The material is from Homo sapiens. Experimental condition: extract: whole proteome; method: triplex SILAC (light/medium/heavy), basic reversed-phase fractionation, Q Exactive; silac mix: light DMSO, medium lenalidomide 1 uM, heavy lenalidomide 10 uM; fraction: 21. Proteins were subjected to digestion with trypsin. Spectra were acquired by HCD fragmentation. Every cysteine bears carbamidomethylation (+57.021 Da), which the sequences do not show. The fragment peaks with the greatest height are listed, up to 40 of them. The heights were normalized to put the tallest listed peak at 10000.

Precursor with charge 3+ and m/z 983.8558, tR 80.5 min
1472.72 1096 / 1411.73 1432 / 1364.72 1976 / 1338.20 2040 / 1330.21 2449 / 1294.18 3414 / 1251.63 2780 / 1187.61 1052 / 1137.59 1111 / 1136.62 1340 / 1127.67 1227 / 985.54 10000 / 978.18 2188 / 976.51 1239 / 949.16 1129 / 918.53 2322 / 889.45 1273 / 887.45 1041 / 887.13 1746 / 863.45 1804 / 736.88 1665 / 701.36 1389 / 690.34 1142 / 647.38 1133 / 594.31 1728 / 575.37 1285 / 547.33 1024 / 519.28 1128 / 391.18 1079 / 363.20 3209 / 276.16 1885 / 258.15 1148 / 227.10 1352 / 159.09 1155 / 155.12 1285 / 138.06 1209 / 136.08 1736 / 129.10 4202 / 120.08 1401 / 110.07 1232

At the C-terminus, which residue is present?
Lysine [K].

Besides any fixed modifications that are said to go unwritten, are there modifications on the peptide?
No, nothing to report.

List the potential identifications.
KYAPTEAQLNAVDALIDSMSLAKKDEK
Assignment confidence: 0.99
Also possible: none in contention

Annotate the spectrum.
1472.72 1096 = b14 / 1411.73 1432 = unknown / 1364.72 1976 = y12 / 1338.20 2040 = unknown / 1330.21 2449 = unknown / 1294.18 3414 = y24++ / 1251.63 2780 = y11 / 1187.61 1052 = b11 / 1137.59 1111 = unknown / 1136.62 1340 = y10 / 1127.67 1227 = unknown / 985.54 10000 = unknown / 978.18 2188 = prec-NH3+++ / 976.51 1239 = unknown / 949.16 1129 = unknown / 918.53 2322 = y8 / 889.45 1273 = b8 / 887.45 1041 = unknown / 887.13 1746 = unknown / 863.45 1804 = unknown / 736.88 1665 = b14++ / 701.36 1389 = b13++ / 690.34 1142 = b6 / 647.38 1133 = y5 / 594.31 1728 = b11++ / 575.37 1285 = unknown / 547.33 1024 = unknown / 519.28 1128 = y4 / 391.18 1079 = y3 / 363.20 3209 = b3 / 276.16 1885 = y2 / 258.15 1148 = y2-H2O / 227.10 1352 = unknown / 159.09 1155 = unknown / 155.12 1285 = unknown / 138.06 1209 = unknown / 136.08 1736 = immonium Y / 129.10 4202 = y1-H2O / 120.08 1401 = unknown / 110.07 1232 = unknown

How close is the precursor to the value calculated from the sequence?
The expected m/z is 983.8461, making the error +9.9 ppm.